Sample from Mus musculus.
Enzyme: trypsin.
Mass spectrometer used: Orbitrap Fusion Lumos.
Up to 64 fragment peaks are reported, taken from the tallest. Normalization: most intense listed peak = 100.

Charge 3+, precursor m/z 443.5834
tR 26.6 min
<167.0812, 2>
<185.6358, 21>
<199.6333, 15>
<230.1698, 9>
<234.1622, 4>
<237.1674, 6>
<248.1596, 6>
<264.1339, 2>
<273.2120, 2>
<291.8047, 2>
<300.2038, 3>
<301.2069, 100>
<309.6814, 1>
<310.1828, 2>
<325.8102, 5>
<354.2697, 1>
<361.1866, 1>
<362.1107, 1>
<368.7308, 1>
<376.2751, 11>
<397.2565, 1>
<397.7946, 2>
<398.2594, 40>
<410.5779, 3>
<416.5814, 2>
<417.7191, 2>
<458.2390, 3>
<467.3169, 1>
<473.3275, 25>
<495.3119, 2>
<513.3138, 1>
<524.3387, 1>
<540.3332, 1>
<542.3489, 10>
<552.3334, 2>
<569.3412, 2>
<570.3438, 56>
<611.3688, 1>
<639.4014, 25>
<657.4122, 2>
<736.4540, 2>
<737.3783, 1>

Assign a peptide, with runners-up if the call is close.
1. [TMT6plex]-APPPPS[Phospho]PK[TMT6plex] [99%]

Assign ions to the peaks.
| m/z | ion |
|---|---|
| 301.2069 | b1 |
| 398.2594 | b2 |
| 473.3275 | y2 |
| 639.4014 | y4-98 |
| 376.2751 | y1 |
| 542.3489 | y3-98 |
| 230.1698 | cleaved tag |
| 237.1674 | y2^2 |
| 273.2120 | a1 |
| 417.7191 | y5^2 |
| 736.4540 | y5-98 |
| 495.3119 | b3 |
| 467.3169 | a3 |
| 737.3783 | y4 |
| 362.1107 | internal-PPS[Phospho] |
| 368.7308 | y5-98^2 |

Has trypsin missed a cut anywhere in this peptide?
Missed sites: 0.

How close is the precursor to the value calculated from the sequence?
m/z calculated: 443.5842. Resulting error: -1.7 ppm.